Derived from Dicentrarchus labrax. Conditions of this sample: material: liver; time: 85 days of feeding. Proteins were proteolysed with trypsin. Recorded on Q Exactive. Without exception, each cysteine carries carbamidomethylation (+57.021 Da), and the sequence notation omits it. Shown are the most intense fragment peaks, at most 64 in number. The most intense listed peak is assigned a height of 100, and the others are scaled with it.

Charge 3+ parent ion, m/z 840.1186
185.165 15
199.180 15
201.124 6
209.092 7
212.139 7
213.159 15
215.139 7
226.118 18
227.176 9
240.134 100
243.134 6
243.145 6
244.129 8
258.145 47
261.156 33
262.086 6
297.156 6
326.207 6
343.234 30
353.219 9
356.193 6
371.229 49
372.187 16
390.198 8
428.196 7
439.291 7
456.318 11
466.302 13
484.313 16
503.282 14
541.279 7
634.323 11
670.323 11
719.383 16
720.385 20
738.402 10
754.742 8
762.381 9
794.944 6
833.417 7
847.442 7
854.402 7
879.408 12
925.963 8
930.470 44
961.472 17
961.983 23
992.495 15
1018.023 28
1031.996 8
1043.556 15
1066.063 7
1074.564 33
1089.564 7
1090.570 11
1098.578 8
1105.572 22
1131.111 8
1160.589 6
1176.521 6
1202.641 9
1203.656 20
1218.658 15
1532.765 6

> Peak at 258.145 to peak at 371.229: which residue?
That is a gap of 113.084, so it matches leucine or isoleucine (L/I) (residue mass 113.084).

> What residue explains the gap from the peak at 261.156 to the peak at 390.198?
The gap amounts to 129.042; the matching residue is glutamate (E) at residue mass 129.043.

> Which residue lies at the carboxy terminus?
Lysine (K).

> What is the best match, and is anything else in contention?
1) GTVIIIANHGDRIDIPAGAMLENK (high, 99%)

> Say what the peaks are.
- y2, 261.156
- y3, 390.198
- y4, 503.282
- y5, 634.323
- y7, 762.381
- y8, 833.417
- y9, 930.470
- y10, 1043.556
- y17++, 925.963
- y19++, 1018.023
- y20++, 1074.564
- y21++, 1131.111
- b3, 258.145
- b4, 371.229
- b5, 484.313
- b14++, 738.402
- b15++, 794.944
- y2-H2O, 243.145
- y2-NH3, 244.129
- y3-H2O, 372.187
- b3-H2O, 240.134
- b4-H2O, 353.219
- b5-H2O, 466.302
- a4, 343.234
- a5, 456.318
- int. VI-CO, 185.165
- int. II-CO, 199.180
- int. TV, 201.124
- int. VI, 213.159
- int. LE-CO, 215.139
- int. PAG, 226.118
- int. II, 227.176
- int. LE, 243.134
- int. PAGA, 297.156
- int. PAGAM, 428.196
- int. PAGAML, 541.279

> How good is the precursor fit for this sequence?
theoretical_mz=840.1197; error=-1.3 ppm.

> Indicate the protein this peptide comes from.
UTP--glucose-1-phosphate uridylyltransferase (LOC127355046, A0A8C4E224), residues 475 to 498.